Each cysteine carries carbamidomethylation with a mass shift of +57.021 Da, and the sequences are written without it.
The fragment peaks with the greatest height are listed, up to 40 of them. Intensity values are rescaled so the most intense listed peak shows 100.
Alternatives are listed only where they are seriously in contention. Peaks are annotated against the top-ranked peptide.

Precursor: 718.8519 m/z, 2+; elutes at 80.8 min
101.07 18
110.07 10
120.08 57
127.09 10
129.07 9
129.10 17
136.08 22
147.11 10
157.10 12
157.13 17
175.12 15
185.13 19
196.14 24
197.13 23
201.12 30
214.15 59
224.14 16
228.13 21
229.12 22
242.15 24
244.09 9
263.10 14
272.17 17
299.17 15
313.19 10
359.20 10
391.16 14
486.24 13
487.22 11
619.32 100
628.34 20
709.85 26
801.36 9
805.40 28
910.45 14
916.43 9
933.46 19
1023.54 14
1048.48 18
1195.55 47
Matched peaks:
175.12	y1
272.17	y2
359.20	y3
619.32	y5
805.40	y6
933.46	y7
1048.48	y8
1195.55	y9
242.15	b2
916.43	y7-17
224.14	b2-18
486.24	b4-18
487.22	b4-17
801.36	b6-17
101.07	a1
214.15	a2
709.85	p-18^2
244.09	int(DQ)
263.10	int(FD)
391.16	int(FDQ)
120.08	immonium F
136.08	immonium Y
Putative peptide: QIFDQWPYSPR
Confidence: high
PTMs: none
Monoisotopic mass: 1435.6884 Da
Precursor error: +0.6 ppm
Intensity explained: 65%
Bonds covered: 8 of 10
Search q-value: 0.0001
Stretches of unproven order: Q1-I2, P7-Y8

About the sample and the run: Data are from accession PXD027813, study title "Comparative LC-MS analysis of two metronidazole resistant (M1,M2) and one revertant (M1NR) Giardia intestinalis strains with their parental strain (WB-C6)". The sample was taken from Giardia lamblia ATCC 50803. Sample details: material: trophozoite cells; medium: TYI-S-33; strain: WB-C6; genotype: parental, metronidazole sensitive. Proteins were subjected to digestion with trypsin. Mass spectrometer: Q Exactive Plus. Fragmentation method: HCD.